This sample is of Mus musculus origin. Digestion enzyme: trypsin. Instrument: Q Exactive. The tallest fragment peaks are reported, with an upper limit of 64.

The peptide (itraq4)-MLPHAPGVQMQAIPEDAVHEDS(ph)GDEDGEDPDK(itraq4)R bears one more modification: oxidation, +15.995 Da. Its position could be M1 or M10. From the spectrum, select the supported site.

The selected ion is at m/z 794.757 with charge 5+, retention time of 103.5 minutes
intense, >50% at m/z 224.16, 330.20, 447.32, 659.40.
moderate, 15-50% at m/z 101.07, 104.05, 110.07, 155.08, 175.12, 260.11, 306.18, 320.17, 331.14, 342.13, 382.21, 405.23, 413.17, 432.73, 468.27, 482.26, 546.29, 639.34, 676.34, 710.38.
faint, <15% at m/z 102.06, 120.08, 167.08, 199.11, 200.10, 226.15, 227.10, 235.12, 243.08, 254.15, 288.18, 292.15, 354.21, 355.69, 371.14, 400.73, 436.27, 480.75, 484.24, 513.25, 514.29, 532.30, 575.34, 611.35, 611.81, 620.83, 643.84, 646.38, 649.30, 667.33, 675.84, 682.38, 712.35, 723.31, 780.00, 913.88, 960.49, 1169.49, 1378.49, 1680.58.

The assignment to M1 agrees with b(9) 2+ at 546.29, b(4) at 639.34 and b(5) at 710.38, while the assignment to M10 does not. Localized to M1: (itraq4)-M(ox)LPHAPGVQMQAIPEDAVHEDS(ph)GDEDGEDPDK(itraq4)R.

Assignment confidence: 0.99
Peak assignments: [(175.12, "y(1)"), (447.32, "y(2)"), (224.16, "y(2) 2+"), (659.40, "y(4)"), (330.20, "y(4) 2+"), (960.49, "y(7)"), (480.75, "y(7) 2+"), (292.15, "b(1)"), (405.23, "b(2)"), (639.34, "b(4)"), (320.17, "b(4) 2+"), (710.38, "b(5)"), (355.69, "b(5) 2+"), (432.73, "b(7) 2+"), (482.26, "b(8) 2+"), (546.29, "b(9) 2+"), (611.81, "b(10) 2+"), (675.84, "b(11) 2+"), (723.31, "y(12)-H3PO4 2+"), (913.88, "y(15)-H3PO4 2+"), (1169.49, "y(20)-H3PO4 2+"), (575.34, "b(4)-CH4SO"), (646.38, "b(5)-CH4SO"), (667.33, "b(11)-NH3 2+"), (611.35, "a(4)"), (682.38, "a(5)"), (155.08, "int. PG"), (199.11, "int. PE-CO"), (200.10, "int. QA"), (227.10, "int. PE"), (235.12, "int. PH"), (254.15, "int. PGV"), (260.11, "int. QM"), (331.14, "int. MQA"), (342.13, "int. PED"), (382.21, "int. PGVQ"), (413.17, "int. PEDA"), (513.25, "int. PGVQM"), (649.30, "int. PEDAVH"), (101.07, "immonium Q"), (102.06, "immonium E"), (104.05, "immonium M"), (110.07, "immonium H"), (676.34, "b(11) 2+ M+1")]